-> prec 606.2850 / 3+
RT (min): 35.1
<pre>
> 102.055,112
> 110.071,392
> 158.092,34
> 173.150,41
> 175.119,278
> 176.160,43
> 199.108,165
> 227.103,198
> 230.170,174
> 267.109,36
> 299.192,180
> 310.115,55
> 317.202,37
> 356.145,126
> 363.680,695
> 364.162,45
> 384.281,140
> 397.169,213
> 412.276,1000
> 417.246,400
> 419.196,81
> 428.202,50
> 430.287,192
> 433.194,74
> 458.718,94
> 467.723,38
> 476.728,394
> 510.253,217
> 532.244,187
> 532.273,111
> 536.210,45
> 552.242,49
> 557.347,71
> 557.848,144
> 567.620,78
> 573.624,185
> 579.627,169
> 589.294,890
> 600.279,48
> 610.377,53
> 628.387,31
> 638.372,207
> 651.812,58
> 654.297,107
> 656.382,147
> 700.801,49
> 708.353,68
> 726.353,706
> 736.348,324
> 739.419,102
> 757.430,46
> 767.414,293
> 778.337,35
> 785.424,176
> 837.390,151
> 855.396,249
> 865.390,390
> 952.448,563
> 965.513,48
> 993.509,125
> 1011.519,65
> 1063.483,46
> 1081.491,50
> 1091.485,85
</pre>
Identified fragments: 102.055 Imm-E | 110.071 Imm-H | 158.092 y1-NH3 | 175.119 y1 | 199.108 internal PE-CO | 227.103 internal PE | 230.170 tag ion | 267.109 internal EH | 310.115 internal HGD | 356.145 internal PEE | 363.680 y6++ | 364.162 internal PEH | 397.169 b1 | 412.276 b2-H3PO4 | 417.246 y3 | 419.196 y7-H2O++ | 428.202 y7++ | 467.723 y8-H2O++ | 476.728 y8++ | 510.253 b2 | 532.244 y9-H2O++ | 532.273 y4 | 536.210 internal PEHGD | 573.624 parent-H3PO4+++ | 589.294 y5 | 600.279 parent-H2O+++ | 638.372 b4-H3PO4 | 651.812 b10-H3PO4++ | 654.297 y11++ | 700.801 b10++ | 708.353 a4 | 726.353 y6 | 736.348 b4 | 767.414 b5-H3PO4 | 837.390 y7-H2O | 855.396 y7 | 865.390 b5 | 952.448 y8 | 993.509 b7-H3PO4 | 1063.483 y9-H2O | 1081.491 y9 | 1091.485 b7
Plausible peptides:
  (+229.16)-S(+79.97)IPEEPEHGDLER 99%
Monoisotopic mass: 1815.8243 Da; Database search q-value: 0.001; From protein: Striated muscle-specific serine/threonine-protein kinase (Speg, Q62407); Taxon: Mus musculus; Observed mass: 1815.833 Da; Order not fixed by the main ion series: P3-E4, L11-E12

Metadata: Species sampled: Mus musculus. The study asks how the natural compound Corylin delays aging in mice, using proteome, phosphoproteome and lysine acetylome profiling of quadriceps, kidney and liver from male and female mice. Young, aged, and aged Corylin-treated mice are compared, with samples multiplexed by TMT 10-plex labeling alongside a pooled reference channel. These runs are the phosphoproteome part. Sample conditions: strain: C57BL/6J; material: quadriceps muscle; extract: TiO2 phosphopeptide enrichment (acetyl-lysine flow-through); sex: male; mixed groups: young, aged, aged + Corylin, pooled reference. Protein digestion was performed with trypsin. The measurements were made on Orbitrap Fusion Lumos.